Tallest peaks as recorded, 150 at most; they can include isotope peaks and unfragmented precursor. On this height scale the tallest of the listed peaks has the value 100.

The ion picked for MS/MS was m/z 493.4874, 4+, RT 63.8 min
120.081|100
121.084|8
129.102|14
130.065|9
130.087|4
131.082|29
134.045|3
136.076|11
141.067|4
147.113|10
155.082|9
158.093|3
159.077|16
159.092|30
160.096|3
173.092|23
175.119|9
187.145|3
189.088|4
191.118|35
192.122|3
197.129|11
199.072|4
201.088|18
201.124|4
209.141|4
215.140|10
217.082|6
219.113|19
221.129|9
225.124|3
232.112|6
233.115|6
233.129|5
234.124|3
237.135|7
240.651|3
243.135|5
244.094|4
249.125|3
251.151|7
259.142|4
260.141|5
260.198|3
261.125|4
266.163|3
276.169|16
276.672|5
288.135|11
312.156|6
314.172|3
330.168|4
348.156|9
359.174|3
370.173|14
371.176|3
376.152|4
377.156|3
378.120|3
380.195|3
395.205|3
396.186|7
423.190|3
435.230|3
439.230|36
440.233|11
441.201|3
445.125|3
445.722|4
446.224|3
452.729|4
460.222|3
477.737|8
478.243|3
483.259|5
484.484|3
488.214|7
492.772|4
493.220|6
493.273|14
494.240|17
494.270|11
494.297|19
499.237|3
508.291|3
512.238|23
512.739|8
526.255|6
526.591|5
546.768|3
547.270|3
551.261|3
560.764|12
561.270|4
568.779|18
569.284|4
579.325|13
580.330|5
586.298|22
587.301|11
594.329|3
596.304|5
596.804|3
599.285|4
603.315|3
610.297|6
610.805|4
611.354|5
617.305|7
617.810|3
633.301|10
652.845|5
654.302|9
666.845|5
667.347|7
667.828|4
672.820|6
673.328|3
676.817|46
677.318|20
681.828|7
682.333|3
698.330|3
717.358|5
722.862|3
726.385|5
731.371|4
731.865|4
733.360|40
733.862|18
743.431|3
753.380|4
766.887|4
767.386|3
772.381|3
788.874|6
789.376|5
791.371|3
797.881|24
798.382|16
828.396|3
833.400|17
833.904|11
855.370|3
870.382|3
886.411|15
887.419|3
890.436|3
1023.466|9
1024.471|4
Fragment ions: 134.045 [y1], 233.115 [y2], 370.173 [y3], 483.259 [y4], 611.354 [y5], 726.385 [y6], 886.411 [y7], 1023.466 [y8], 512.238 [y8^2], 568.779 [y9^2], 633.301 [y10^2], 676.817 [y11^2], 733.360 [y12^2], 797.881 [y13^2], 833.400 [y14^2], 159.077 [b2], 233.129 [y4-H2O^2], 594.329 [y5-NH3], 788.874 [y13-H2O^2], 141.067 [b2-H2O], 288.135 [b3-H2O], 359.174 [b4-H2O], 488.214 [b5-H2O], 131.082 [a2], 173.092 [internal AQ(+0.98)-CO], 189.088 [internal SE-CO], 191.118 [internal FA-CO], 199.072 [internal SE-H2O], 201.088 [internal AQ(+0.98)], 201.124 [internal LS], 209.141 [internal HV-CO], 215.140 [internal Q(+0.98)L-CO], 217.082 [internal SE], 219.113 [internal FA], 221.129 [internal TF-CO], 237.135 [internal HV], 243.135 [internal Q(+0.98)L], 249.125 [internal TF], 251.151 [internal LH], 312.156 [internal Q(+0.98)LS-H2O], 314.172 [internal AQ(+0.98)L], 330.168 [internal Q(+0.98)LS], 348.156 [internal FAQ(+0.98)], 380.195 [internal ELH], 494.270 [internal DKLH], 120.081 [immonium F], 121.084 [immonium F isotope], 192.122 [internal FA-CO isotope], 371.176 [y3 isotope], 512.739 [y8^2 isotope], 569.284 [y9^2 isotope], 677.318 [y11^2 isotope], 733.862 [y12^2 isotope], 789.376 [y13-H2O^2 isotope], 798.382 [y13^2 isotope], 833.904 [y14^2 isotope], 887.419 [y7 isotope], 1024.471 [y8 isotope]
Best hit: GTFAQ(+0.98)LSELHC(+57.02)DKLHVD (confident, 99%)
Formula: C85H131N23O29S
Precursor mass error: +0.1 ppm
Backbone bonds with an ion: 15 of 16
Neutral mass: 1969.920 Da

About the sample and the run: The sample under study is from Homo sapiens. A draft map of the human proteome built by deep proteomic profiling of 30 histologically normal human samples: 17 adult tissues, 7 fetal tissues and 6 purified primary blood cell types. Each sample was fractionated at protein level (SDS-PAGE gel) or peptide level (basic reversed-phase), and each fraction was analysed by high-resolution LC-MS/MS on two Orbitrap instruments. Conditions of this sample: clinical group: histologically normal; time: fetal; material: liver; extract: basic reversed-phase peptide fractionation; method: basic reversed-phase fractionation, LTQ Orbitrap Elite; fraction: 11. Spectra were acquired by HCD fragmentation.